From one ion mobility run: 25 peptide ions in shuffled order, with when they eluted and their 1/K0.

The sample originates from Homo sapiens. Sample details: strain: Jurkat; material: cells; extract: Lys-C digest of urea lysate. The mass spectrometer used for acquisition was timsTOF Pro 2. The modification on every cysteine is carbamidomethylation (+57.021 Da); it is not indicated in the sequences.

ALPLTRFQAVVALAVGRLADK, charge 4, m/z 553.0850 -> 1/K0 0.859, RT 49.3 min
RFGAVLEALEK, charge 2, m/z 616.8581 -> 1/K0 0.924, RT 32.8 min
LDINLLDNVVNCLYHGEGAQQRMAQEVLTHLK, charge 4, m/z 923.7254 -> 1/K0 1.100, RT 51.3 min
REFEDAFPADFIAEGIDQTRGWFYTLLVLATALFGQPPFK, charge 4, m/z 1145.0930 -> 1/K0 1.254, RT 56.8 min
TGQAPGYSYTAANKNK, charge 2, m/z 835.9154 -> 1/K0 1.076, RT 17.4 min
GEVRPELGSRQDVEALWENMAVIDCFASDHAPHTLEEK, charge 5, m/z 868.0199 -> 1/K0 1.080, RT 44.5 min
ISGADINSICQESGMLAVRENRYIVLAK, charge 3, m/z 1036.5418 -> 1/K0 1.142, RT 38.1 min
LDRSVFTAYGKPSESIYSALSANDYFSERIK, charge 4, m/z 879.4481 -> 1/K0 1.112, RT 40.0 min
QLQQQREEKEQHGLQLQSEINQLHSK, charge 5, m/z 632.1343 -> 1/K0 0.900, RT 24.4 min
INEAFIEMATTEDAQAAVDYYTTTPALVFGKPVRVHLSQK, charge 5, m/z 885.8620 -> 1/K0 1.099, RT 47.2 min
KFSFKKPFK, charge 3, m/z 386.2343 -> 1/K0 0.741, RT 21.0 min
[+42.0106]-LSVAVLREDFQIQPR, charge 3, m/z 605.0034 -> 1/K0 0.865, RT 48.7 min
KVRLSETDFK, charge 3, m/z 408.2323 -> 1/K0 0.731, RT 19.5 min
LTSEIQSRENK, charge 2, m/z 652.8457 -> 1/K0 0.938, RT 15.3 min
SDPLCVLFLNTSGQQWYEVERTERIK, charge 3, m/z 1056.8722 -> 1/K0 1.017, RT 43.8 min
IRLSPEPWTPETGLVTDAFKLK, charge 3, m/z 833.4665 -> 1/K0 1.103, RT 41.5 min
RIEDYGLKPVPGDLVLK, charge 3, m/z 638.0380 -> 1/K0 0.896, RT 33.0 min
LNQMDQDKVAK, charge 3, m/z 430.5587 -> 1/K0 0.737, RT 15.8 min
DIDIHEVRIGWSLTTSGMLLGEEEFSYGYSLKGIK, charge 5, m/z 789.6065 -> 1/K0 1.052, RT 49.1 min
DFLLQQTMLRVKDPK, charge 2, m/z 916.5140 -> 1/K0 1.187, RT 34.7 min
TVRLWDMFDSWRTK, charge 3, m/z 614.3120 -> 1/K0 0.855, RT 41.9 min
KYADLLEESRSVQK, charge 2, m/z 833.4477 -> 1/K0 1.112, RT 24.8 min
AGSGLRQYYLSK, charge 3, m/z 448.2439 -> 1/K0 0.746, RT 23.8 min
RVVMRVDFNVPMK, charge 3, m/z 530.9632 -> 1/K0 0.864, RT 30.4 min
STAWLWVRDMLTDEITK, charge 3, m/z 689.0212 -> 1/K0 0.843, RT 48.6 min